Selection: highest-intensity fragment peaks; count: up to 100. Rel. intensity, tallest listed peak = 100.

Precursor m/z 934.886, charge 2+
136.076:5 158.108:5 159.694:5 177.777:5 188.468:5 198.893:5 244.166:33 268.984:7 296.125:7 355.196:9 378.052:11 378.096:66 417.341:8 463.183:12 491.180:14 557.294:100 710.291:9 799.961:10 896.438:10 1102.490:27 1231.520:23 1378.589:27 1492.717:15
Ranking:
1. DDM(ox)IFEDC(cam)GNVPSEPK [90%]
Modified residues: oxidation on M3 and carbamidomethylation on C8
Theoretical neutral mass: 1867.7604 Da
Backbone bonds with an ion: 6 of 15
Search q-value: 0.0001
Precursor neutral mass: 1867.757 Da
Order not fixed by the main ion series: D1-M3, D7-V11, P12-E14, P15-K16
Peak assignments: 244.17 = y2+ | 355.20 = y3-H2O+ | 378.10 = b3+ | 463.18 = a4+ | 491.18 = b4+ | 557.29 = y5+ | 1102.49 = y10+ | 1231.52 = y11+ | 1378.59 = y12+

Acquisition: The analysed material came from Mus musculus. Recorded for this sample: material: brain tryptic digest; dose: 100 ng peptide injected. Proteins were proteolysed with trypsin. Spectra were recorded on Q Exactive using HCD fragmentation.